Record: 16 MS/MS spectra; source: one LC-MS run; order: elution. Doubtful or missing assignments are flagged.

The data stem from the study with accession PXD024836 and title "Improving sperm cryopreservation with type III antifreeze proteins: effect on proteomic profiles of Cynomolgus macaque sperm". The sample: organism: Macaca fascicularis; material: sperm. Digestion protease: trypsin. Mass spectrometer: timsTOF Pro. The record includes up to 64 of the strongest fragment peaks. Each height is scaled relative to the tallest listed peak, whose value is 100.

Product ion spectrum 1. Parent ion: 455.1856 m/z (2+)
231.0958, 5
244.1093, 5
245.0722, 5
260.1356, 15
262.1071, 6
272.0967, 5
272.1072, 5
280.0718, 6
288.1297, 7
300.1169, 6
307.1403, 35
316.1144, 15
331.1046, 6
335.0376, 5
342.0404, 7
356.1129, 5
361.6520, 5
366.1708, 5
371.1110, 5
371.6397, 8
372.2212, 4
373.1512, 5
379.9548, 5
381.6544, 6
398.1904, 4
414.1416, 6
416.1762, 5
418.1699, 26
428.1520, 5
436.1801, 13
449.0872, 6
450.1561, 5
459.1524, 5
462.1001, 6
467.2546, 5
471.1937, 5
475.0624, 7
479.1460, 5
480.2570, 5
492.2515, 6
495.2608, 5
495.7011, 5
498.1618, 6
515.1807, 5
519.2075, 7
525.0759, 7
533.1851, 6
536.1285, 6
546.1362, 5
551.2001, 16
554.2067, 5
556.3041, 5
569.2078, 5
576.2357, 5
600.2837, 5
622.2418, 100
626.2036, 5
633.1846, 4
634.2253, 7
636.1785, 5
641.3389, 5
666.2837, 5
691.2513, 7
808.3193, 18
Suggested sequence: TWADEC[+57.0215]K (prob. 0.90)
Formula: C38H56N10O14S | Precursor mass error: -14.5 ppm | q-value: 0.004
Ion assignments: 260.1356 -> a2 | 288.1297 -> b2 | 307.1403 -> y2 | 418.1699 -> y3-H2O | 436.1801 -> y3 | 551.2001 -> y4 | 622.2418 -> y5 | 808.3193 -> y6

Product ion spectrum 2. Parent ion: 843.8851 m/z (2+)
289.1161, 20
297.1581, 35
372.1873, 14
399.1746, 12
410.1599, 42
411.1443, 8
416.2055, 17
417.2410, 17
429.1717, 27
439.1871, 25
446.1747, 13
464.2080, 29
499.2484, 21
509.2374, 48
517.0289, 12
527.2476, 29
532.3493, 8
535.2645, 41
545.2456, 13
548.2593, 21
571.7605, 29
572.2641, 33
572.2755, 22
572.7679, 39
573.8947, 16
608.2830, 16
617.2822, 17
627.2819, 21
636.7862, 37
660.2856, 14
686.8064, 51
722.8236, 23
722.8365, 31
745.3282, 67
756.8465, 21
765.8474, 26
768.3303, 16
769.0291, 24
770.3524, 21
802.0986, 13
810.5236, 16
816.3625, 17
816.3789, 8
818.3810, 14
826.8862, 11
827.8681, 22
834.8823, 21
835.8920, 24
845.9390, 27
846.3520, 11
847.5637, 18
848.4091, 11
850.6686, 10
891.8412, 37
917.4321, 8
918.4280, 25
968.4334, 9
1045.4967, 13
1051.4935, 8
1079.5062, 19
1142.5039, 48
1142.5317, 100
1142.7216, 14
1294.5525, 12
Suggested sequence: GVSATEPQTAHSMTNR (prob. 0.99)
Formula: C67H111N23O26S | Precursor mass error: -13.9 ppm | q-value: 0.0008
Ion assignments: 297.1581 -> b4-H2O | 527.2476 -> b6-H2O | 535.2645 -> internal-PQTAH | 608.2830 -> y5 | 627.2819 -> y11-H2O^2 | 686.8064 -> y12^2 | 745.3282 -> y6 | 756.8465 -> b15^2 | 765.8474 -> y14^2 | 816.3789 -> y7 | 834.8823 -> prec-H2O^2 | 917.4321 -> y8 | 1045.4967 -> y9 | 1079.5062 -> b11 | 1142.5317 -> y10

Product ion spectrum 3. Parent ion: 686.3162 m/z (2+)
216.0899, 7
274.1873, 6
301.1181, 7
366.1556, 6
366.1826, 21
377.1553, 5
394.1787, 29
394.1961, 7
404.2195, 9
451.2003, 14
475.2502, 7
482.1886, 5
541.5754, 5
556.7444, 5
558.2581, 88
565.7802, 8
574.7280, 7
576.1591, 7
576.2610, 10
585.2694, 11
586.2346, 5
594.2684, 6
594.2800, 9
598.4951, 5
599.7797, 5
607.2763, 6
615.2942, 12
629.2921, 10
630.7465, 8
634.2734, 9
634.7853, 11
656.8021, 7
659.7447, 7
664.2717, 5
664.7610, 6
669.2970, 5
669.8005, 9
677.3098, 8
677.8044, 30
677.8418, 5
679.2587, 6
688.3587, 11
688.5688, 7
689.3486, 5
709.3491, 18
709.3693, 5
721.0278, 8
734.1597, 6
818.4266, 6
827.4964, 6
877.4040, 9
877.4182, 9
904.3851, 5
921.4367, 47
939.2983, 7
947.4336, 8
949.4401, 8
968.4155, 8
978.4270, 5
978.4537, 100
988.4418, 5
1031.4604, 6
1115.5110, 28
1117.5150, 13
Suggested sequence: NAAHGPDSFASAAR (prob. 0.90)
Formula: C57H86N20O20 | Precursor mass error: -10.8 ppm | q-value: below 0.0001
Ion assignments: 366.1826 -> a4 | 377.1553 -> b4-NH3 | 394.1787 -> b4 | 404.2195 -> y4 | 451.2003 -> b5 | 475.2502 -> y5 | 558.2581 -> y11^2 | 585.2694 -> y12-NH3^2 | 629.2921 -> y13^2 | 677.3098 -> prec-H2O^2 | 677.8044 -> prec-NH3^2 | 709.3491 -> y7 | 921.4367 -> y9 | 968.4155 -> b10 | 978.4537 -> y10 | 1115.5110 -> y11

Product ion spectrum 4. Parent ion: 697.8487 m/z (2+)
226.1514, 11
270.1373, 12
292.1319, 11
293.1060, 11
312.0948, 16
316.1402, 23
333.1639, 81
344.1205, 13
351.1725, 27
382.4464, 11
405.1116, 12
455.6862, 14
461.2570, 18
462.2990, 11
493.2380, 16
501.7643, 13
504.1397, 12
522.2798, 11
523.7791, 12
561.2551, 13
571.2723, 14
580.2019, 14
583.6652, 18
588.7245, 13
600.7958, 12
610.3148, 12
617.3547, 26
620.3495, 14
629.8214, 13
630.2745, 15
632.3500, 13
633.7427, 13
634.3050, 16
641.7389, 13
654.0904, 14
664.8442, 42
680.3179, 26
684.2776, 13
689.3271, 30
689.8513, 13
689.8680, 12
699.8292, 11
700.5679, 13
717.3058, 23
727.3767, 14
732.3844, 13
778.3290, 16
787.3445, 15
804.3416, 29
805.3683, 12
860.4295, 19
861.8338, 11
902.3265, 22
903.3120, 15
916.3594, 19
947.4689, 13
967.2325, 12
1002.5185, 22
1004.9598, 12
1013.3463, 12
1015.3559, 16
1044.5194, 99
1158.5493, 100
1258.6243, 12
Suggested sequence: HVNPSQDELTVR (prob. 0.90)
Formula: C58H95N19O21 | Precursor mass error: -8.7 ppm | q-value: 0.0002
Ion assignments: 333.1639 -> b3-H2O | 351.1725 -> b3 | 561.2551 -> b10^2 | 571.2723 -> y10-NH3^2 | 617.3547 -> y5 | 689.3271 -> prec-NH3^2 | 732.3844 -> y6 | 860.4295 -> y7 | 947.4689 -> y8 | 1044.5194 -> y9 | 1158.5493 -> y10

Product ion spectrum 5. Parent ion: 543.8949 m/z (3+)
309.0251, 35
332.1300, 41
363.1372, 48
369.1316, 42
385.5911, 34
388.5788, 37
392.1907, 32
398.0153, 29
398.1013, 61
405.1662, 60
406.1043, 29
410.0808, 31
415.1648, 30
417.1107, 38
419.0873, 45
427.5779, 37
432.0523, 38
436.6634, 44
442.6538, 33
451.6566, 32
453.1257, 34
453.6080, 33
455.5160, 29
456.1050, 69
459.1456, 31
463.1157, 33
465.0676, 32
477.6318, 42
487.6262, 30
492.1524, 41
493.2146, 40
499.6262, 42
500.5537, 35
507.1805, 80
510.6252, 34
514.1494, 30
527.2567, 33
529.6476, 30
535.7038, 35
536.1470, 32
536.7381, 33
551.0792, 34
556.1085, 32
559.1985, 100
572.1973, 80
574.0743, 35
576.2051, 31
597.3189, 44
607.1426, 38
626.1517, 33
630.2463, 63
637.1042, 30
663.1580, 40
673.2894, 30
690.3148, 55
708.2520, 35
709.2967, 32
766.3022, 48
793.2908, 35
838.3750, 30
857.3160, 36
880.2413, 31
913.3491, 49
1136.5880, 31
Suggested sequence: HFNC[+57.0215]AYFYHNEK (prob. 0.90)
Formula: C75H96N20O20S | Precursor mass error: -12.4 ppm | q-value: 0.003
Ion assignments: 527.2567 -> y4 | 559.1985 -> b4 | 630.2463 -> b5 | 673.2894 -> y10^2 | 690.3148 -> y5

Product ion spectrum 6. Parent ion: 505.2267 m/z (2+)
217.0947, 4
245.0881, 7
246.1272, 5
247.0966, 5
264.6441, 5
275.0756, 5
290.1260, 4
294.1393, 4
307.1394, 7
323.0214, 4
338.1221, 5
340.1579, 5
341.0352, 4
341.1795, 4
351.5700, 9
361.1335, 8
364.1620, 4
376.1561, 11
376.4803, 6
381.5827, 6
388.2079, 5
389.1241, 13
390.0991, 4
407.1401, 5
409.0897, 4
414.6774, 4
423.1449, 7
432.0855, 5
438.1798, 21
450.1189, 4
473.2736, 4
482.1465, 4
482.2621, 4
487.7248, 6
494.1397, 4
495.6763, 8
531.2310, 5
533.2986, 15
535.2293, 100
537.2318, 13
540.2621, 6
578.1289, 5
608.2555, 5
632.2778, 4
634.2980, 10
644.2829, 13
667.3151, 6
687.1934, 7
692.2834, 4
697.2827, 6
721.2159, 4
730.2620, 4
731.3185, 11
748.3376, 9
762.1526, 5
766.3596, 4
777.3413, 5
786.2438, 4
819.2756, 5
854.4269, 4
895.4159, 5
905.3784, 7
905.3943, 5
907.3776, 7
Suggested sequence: NFNVPMC[+57.0215]K (prob. 0.99)
Formula: C43H68N12O12S2 | Precursor mass error: -13.1 ppm | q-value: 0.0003
Ion assignments: 245.0881 -> b2-NH3 | 307.1394 -> y2 | 376.1561 -> b3 | 389.1241 -> internal-PMC[+57.0215] | 438.1798 -> y3 | 535.2293 -> y4 | 634.2980 -> y5 | 731.3185 -> y6-NH3 | 748.3376 -> y6

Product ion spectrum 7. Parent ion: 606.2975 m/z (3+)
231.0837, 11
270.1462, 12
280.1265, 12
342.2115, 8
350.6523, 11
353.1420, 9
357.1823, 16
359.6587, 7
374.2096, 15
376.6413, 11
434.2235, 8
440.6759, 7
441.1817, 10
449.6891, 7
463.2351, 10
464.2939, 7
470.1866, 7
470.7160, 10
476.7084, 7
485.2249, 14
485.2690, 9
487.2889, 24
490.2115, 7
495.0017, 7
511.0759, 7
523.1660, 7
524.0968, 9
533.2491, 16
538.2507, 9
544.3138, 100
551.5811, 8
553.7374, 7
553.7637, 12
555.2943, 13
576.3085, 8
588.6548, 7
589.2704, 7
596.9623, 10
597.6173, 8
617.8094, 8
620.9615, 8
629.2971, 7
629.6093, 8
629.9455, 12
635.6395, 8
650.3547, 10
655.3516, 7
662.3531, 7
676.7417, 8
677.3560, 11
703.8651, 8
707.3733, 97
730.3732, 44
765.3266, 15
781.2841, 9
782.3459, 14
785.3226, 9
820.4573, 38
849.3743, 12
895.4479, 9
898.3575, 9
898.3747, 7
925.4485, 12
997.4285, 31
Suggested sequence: EKEHEMNVLYGIAQR (prob. 0.90)
Formula: C78H125N23O25S | Precursor mass error: -12.7 ppm | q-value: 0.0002
Ion assignments: 357.1823 -> y3-NH3 | 374.2096 -> y3 | 440.6759 -> b7-H2O^2 | 449.6891 -> b7^2 | 487.2889 -> y4 | 490.2115 -> b8-H2O^2 | 544.3138 -> y5 | 707.3733 -> y6 | 820.4573 -> y7 | 898.3575 -> b7 | 997.4285 -> b8

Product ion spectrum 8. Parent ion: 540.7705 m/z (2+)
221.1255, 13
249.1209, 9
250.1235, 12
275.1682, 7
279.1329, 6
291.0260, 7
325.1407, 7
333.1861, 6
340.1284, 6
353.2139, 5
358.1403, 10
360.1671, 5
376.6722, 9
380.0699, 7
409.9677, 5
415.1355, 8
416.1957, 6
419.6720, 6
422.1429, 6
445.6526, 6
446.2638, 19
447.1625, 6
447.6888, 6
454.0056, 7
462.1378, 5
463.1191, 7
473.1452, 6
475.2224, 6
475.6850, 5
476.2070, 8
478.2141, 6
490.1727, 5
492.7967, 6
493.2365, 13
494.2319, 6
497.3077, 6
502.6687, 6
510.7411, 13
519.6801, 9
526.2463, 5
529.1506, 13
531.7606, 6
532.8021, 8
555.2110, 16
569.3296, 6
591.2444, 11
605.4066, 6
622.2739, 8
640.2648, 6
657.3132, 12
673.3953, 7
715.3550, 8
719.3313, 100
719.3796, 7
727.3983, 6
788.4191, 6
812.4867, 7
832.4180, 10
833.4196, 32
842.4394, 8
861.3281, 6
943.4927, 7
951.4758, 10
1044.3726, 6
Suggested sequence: TFLPEMSQK (prob. 0.98)
Formula: C48H77N11O15S | Precursor mass error: -5.3 ppm | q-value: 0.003
Ion assignments: 221.1255 -> a2 | 249.1209 -> b2 | 275.1682 -> y2 | 340.1284 -> internal-PEM-H2O | 358.1403 -> internal-PEM | 360.1671 -> y6^2 | 475.2224 -> y4-H2O | 476.2070 -> y4-NH3 | 493.2365 -> y4 | 531.7606 -> prec-H2O^2 | 622.2739 -> y5 | 719.3313 -> b6 | 832.4180 -> y7

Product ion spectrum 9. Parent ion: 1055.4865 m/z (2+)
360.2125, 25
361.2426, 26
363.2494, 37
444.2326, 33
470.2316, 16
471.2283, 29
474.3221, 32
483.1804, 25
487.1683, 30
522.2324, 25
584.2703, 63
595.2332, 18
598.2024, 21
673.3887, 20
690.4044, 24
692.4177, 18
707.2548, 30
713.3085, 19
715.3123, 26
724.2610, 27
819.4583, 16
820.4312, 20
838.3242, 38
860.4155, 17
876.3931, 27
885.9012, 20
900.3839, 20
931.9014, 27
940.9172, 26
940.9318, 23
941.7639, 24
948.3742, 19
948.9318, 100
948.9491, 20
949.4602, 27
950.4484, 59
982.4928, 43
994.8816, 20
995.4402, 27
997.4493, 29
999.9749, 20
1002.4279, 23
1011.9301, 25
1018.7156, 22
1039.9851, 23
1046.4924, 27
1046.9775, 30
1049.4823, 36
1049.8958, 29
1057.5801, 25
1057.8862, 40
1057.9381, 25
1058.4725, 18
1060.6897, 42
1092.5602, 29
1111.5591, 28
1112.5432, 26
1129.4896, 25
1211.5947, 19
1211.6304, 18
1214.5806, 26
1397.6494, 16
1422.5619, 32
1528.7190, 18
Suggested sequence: NVQQNEDATQYEESILTK (prob. 0.99)
Formula: C88H140N24O36 | Precursor mass error: -13.2 ppm | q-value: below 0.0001
Ion assignments: 361.2426 -> y3 | 470.2316 -> b4 | 474.3221 -> y4 | 584.2703 -> b5 | 673.3887 -> y6-NH3 | 690.4044 -> y6 | 713.3085 -> b6 | 819.4583 -> y7 | 876.3931 -> y15-NH3^2 | 948.9491 -> y16^2 | 982.4928 -> y8 | 1046.4924 -> prec-H2O^2 | 1046.9775 -> prec-NH3^2 | 1092.5602 -> y9-H2O | 1211.6304 -> y10 | 1397.6494 -> y12

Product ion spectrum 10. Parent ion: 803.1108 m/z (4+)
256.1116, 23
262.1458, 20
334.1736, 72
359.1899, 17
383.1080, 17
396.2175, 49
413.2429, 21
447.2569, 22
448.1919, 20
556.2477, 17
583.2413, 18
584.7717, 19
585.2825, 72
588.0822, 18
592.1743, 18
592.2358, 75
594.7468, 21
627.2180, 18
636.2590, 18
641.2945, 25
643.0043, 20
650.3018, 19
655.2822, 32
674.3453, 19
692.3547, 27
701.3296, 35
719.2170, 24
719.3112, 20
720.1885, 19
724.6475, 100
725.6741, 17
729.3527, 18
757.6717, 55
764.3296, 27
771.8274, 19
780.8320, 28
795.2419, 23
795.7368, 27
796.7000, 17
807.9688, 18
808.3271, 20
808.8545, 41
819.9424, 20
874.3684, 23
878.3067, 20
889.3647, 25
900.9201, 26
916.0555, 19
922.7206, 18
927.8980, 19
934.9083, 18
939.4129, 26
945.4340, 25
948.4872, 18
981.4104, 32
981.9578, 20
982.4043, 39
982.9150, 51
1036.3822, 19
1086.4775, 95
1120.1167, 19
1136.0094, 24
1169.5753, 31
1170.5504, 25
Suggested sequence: GYILSGTSC[+57.0215]VPLGQC[+57.0215]GC[+57.0215]TEPAGSYHPVGER (prob. 0.90)
Formula: C135H209N39O46S3 | Precursor mass error: -7.3 ppm | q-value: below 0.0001
Ion assignments: 334.1736 -> b3 | 359.1899 -> internal-LSGT | 447.2569 -> b4 | 556.2477 -> internal-PLGQC[+57.0215] | 585.2825 -> y11^2 | 641.2945 -> y12-NH3^2 | 674.3453 -> b7-H2O | 692.3547 -> b7 | 724.6475 -> y20^3 | 757.6717 -> y21^3 | 771.8274 -> y14-NH3^2 | 808.8545 -> y15^2 | 939.4129 -> b9 | 981.4104 -> y18^2 | 1086.4775 -> y20^2 | 1136.0094 -> y21^2 | 1169.5753 -> y11

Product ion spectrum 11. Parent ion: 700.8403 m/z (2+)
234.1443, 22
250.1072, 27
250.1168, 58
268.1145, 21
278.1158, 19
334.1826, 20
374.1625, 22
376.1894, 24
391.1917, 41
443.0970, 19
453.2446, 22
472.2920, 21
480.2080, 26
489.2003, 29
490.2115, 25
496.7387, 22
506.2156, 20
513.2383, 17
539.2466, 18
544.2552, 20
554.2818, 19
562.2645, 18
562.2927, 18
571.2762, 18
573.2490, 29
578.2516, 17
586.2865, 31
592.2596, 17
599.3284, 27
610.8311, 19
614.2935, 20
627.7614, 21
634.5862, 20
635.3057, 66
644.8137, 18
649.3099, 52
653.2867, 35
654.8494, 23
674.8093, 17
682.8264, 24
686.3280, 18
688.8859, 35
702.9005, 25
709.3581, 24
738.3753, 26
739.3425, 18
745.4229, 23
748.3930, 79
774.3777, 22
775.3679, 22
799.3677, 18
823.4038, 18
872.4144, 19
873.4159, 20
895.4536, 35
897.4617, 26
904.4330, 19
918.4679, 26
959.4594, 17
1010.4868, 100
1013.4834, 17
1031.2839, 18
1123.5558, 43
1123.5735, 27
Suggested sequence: NYLDFIHTYSK (prob. 0.99)
Formula: C66H93N15O19 | Precursor mass error: -8.0 ppm | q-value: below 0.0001
Ion assignments: 234.1443 -> y2 | 250.1168 -> a2 | 278.1158 -> b2 | 374.1625 -> b3-NH3 | 391.1917 -> b3 | 489.2003 -> b4-NH3 | 496.7387 -> y8-H2O^2 | 506.2156 -> b4 | 513.2383 -> internal-DFIH | 539.2466 -> internal-YLDF | 562.2927 -> y9^2 | 635.3057 -> y5 | 653.2867 -> b5 | 748.3930 -> y6 | 895.4536 -> y7 | 1010.4868 -> y8 | 1123.5735 -> y9

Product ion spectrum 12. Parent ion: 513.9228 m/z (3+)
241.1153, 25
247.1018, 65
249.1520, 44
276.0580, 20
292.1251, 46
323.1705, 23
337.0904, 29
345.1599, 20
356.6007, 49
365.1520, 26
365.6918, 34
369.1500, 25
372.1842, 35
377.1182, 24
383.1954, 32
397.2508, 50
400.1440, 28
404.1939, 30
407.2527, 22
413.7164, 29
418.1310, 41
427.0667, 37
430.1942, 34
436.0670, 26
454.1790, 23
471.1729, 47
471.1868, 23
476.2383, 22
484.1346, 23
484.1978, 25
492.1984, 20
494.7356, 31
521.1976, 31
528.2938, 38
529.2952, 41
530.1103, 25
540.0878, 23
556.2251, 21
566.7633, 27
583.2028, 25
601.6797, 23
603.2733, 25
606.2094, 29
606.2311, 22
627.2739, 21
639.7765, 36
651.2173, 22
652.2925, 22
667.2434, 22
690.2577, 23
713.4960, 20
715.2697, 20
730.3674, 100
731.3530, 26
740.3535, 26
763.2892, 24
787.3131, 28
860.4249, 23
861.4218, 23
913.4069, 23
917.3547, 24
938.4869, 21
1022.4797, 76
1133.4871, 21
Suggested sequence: LLYQYEAMMHLK (prob. 0.90)
Formula: C71H110N16O18S2 | Precursor mass error: -10.4 ppm | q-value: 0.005
Ion assignments: 365.6918 -> y6^2 | 397.2508 -> y3 | 528.2938 -> y4 | 566.7633 -> y9-H2O^2 | 730.3674 -> y6 | 1022.4797 -> y8

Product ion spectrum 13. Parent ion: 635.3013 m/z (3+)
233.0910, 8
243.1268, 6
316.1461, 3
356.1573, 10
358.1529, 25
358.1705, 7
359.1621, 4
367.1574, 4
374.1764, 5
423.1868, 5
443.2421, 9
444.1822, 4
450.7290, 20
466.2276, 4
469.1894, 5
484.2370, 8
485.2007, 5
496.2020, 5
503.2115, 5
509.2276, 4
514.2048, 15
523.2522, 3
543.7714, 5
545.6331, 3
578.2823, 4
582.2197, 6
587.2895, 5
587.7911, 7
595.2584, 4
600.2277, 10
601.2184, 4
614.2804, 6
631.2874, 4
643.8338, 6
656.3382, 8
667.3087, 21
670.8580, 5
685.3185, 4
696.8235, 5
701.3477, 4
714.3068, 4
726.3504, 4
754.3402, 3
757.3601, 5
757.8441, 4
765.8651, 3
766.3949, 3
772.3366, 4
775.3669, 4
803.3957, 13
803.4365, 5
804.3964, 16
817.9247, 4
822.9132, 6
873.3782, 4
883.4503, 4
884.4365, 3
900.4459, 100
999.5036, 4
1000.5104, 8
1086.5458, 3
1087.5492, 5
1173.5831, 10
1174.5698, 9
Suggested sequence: EMLEDISSVPFGHLDSK (prob. 0.99)
Formula: C83H130N20O29S | Precursor mass error: -11.2 ppm | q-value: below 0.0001
Ion assignments: 233.0910 -> a2 | 316.1461 -> internal-DIS | 356.1573 -> b3-H2O | 374.1764 -> b3 | 450.7290 -> y8^2 | 485.2007 -> b4-H2O | 503.2115 -> b4 | 543.7714 -> y10^2 | 578.2823 -> y11-H2O^2 | 587.2895 -> y11^2 | 600.2277 -> b5-H2O | 643.8338 -> y12^2 | 656.3382 -> y6 | 667.3087 -> internal-PFGHLD | 701.3477 -> y13^2 | 757.3601 -> y14-NH3^2 | 765.8651 -> y14^2 | 803.3957 -> y7 | 900.4459 -> y8 | 999.5036 -> y9 | 1086.5458 -> y10 | 1173.5831 -> y11

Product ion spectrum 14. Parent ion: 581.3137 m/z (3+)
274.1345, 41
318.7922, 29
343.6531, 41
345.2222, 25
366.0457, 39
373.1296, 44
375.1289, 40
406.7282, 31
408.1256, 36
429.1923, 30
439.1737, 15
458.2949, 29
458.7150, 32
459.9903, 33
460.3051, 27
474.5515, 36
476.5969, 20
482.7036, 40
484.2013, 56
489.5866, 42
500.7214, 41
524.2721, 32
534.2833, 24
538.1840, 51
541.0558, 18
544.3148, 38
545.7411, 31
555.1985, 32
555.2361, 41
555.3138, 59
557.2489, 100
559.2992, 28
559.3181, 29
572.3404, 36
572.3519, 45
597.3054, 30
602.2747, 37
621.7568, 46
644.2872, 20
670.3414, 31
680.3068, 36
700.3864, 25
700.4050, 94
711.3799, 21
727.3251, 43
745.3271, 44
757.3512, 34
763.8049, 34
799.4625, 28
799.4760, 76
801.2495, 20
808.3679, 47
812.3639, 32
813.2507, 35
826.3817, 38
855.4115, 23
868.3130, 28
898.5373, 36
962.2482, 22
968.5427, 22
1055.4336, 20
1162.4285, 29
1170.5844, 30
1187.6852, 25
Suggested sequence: LADEQLSSVVQNLAVR (prob. 0.99)
Formula: C74H128N22O26 | Precursor mass error: -10.2 ppm | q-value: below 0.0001
Ion assignments: 345.2222 -> y3 | 373.1296 -> internal-DEQ | 429.1923 -> b4 | 555.3138 -> y5-NH3 | 557.2489 -> b5 | 572.3519 -> y5 | 670.3414 -> b6 | 700.4050 -> y6 | 799.4760 -> y7 | 826.3817 -> b8-H2O | 898.5373 -> y8 | 968.5427 -> y9-NH3 | 1170.5844 -> b11

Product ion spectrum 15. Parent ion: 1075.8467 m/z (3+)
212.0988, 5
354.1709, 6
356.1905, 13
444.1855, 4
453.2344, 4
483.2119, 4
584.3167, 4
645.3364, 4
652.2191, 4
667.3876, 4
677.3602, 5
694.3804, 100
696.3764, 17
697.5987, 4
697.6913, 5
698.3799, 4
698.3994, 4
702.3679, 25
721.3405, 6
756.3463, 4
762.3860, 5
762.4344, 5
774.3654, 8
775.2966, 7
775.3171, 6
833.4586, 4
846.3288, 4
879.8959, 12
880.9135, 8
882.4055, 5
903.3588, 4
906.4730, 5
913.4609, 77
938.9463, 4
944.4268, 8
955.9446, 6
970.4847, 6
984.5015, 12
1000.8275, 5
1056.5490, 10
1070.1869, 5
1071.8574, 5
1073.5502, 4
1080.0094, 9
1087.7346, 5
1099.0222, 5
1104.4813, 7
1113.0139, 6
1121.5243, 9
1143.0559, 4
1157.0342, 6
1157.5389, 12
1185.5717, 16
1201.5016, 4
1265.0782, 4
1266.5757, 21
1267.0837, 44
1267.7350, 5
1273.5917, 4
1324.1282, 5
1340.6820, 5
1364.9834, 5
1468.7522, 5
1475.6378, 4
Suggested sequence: GGIQPQIPGGYALSQPVSC[+57.0215]MEAAPNPTESLR (prob. 0.60)
Ion assignments: 212.0988 -> internal-PN | 354.1709 -> internal-QPQ | 356.1905 -> b4 | 444.1855 -> internal-PVSC[+57.0215] | 453.2344 -> b5 | 677.3602 -> b7-NH3 | 694.3804 -> b7 | 702.3679 -> y6 | 879.8959 -> y16^2 | 913.4609 -> y8 | 984.5015 -> y9 | 1070.1869 -> prec-NH3^3 | 1266.5757 -> y24^2 | 1267.0837 -> y24^2 13C | 1475.6378 -> y13

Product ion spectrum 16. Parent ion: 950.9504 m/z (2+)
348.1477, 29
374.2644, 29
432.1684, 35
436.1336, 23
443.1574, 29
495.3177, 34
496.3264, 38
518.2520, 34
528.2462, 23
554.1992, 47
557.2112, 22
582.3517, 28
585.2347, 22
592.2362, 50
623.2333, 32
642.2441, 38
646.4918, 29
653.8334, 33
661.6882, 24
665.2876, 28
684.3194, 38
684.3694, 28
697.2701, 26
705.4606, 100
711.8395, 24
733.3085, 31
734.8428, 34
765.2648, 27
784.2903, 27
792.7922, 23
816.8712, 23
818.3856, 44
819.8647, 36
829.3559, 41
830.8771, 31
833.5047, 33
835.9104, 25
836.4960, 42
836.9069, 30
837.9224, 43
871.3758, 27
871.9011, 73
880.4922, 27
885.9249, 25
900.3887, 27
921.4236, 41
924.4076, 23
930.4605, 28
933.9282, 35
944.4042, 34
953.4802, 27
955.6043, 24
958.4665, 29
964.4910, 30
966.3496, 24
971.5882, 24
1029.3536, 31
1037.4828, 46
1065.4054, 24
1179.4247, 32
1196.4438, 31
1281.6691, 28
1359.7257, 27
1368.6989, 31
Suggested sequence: TESNTSGMEQMPLHILL (prob. 0.90)
Formula: C80H133N21O28S2 | Precursor mass error: -10.9 ppm | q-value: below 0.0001
Ion assignments: 432.1684 -> b4 | 705.4606 -> y6 | 819.8647 -> b15-H2O^2 | 835.9104 -> y15^2 | 836.4960 -> y7 | 1065.4054 -> b10 | 1179.4247 -> b11-NH3 | 1196.4438 -> b11 | 1281.6691 -> y11 | 1368.6989 -> y12